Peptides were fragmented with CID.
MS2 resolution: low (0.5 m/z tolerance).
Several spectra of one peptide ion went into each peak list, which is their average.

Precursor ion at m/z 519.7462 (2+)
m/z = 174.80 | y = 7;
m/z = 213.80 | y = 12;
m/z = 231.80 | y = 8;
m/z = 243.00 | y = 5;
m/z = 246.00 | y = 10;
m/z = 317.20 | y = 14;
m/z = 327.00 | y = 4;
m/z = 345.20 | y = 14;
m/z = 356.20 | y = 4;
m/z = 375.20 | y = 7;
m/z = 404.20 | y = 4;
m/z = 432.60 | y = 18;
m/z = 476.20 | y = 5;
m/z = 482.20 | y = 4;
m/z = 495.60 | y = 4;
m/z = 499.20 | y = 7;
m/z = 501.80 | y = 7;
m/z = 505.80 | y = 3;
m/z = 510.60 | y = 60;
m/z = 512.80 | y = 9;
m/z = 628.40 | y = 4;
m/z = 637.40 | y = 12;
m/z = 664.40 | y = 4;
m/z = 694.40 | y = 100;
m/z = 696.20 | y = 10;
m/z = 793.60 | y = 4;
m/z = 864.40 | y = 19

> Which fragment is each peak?
ion	m/z
y2 +AR	246.00
y3 +E	375.20
y5 +DF	637.40
y6 +G	694.40
y7^2 +L	404.20
y8^2 +G	432.60
y9^2 +S	476.20
b4	345.20
b7 +GDF	664.40
b4-18	327.00
b6-18	499.20
a4	317.20
y8 or b9	864.40
p-18^2	510.60

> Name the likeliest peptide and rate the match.
SSGLGDFEAR (very high, 99%)

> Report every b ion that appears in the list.
b4 and b7.

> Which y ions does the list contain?
y2, y3, y5, y6, y7, y8 and y9.